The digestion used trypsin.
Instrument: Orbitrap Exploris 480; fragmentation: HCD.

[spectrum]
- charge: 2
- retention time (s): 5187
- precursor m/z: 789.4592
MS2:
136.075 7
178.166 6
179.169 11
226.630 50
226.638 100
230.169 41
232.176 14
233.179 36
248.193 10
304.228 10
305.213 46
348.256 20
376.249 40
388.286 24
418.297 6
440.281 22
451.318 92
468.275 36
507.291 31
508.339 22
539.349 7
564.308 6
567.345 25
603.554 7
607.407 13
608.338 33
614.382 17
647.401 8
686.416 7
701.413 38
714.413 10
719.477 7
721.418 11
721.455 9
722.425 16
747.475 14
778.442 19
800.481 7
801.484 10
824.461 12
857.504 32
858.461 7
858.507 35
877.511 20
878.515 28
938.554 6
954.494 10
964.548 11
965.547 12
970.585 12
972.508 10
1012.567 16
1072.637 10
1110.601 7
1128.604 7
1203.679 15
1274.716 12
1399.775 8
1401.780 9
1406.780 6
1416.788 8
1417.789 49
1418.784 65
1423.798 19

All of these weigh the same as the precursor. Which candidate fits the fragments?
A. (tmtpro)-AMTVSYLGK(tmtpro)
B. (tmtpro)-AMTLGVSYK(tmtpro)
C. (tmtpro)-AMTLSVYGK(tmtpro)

Result: B, (tmtpro)-AMTLGVSYK(tmtpro).

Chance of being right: 99%
Assignments:
Imm-Y 136.075
whole tag 305.213
a1+ 348.256
b1+ 376.249
y1+ 451.318
b2+ 507.291
b3+ 608.338
y2+ 614.382
y3+ 701.413
b4+ 721.418
b5+ 778.442
y4+ 800.481
y5+ 857.504
y5+ isotope 858.507
b6+ 877.511
b7+ 964.548
b7+ isotope 965.547
y6+ 970.585